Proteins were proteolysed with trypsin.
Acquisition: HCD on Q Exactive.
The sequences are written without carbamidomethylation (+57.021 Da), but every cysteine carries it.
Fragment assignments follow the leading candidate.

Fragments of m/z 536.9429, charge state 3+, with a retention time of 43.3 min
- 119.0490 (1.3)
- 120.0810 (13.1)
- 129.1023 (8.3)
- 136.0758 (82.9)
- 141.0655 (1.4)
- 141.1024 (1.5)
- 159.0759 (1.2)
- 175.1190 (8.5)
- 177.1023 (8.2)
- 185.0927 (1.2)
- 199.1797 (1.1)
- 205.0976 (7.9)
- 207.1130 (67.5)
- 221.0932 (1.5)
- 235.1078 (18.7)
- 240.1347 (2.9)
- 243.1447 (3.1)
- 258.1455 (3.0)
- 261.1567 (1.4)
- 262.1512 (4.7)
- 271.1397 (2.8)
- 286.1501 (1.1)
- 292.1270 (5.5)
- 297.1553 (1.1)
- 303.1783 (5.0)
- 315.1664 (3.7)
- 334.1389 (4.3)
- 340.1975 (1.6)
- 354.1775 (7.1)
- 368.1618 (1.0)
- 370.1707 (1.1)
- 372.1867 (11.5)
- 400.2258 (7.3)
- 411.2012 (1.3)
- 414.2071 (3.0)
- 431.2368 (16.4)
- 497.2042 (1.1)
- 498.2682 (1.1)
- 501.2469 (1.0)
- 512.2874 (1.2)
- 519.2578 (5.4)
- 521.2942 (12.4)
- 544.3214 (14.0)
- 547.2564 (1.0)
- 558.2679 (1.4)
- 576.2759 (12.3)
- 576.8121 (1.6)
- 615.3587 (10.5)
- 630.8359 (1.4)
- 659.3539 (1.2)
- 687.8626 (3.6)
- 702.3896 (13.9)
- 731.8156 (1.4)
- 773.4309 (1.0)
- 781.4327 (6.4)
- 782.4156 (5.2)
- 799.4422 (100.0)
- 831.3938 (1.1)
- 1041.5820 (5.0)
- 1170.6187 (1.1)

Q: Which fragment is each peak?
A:
mz,ion
120.0810,imm(F)
136.0758,imm(Y)
141.0655,int(SA-H2O)
159.0759,int(SA)
175.1190,y1
177.1023,int(GF-CO)
185.0927,int(PS)
205.0976,int(GF)
207.1130,a2
221.0932,int(YG)
235.1078,b2
286.1501,y2-NH3
292.1270,b3
303.1783,y2
334.1389,int(GFE)
340.1975,int(K(+114.04)P)
354.1775,int(EK(+114.04)-H2O)
368.1618,int(YGF)
372.1867,int(EK(+114.04))
400.2258,y7^2
414.2071,y3-NH3
431.2368,y3
497.2042,int(YGFE)
498.2682,int(K(+114.04)PSA)
501.2469,int(FEK(+114.04)-H2O)
512.2874,y8-H2O^2
519.2578,int(FEK(+114.04))
521.2942,y8^2
544.3214,y4
576.2759,int(GFEK(+114.04))
576.8121,y9-H2O^2
615.3587,y5
659.3539,y10^2
687.8626,y11^2
702.3896,y6
781.4327,y7-H2O
782.4156,y7-NH3
799.4422,y7
1041.5820,y8
1170.6187,y9

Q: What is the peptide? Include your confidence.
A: AYGFEK(+114.04)PSAIQQR
Probability correct: 99%
Other contenders: none in contention

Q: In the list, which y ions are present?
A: y1, y2, y3, y4, y5, y6, y7, y8, y9, y10 and y11.

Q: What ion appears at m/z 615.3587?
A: Peak at m/z 615.3587, assigned y5: the last 5 residues (AIQQR), charge 1+.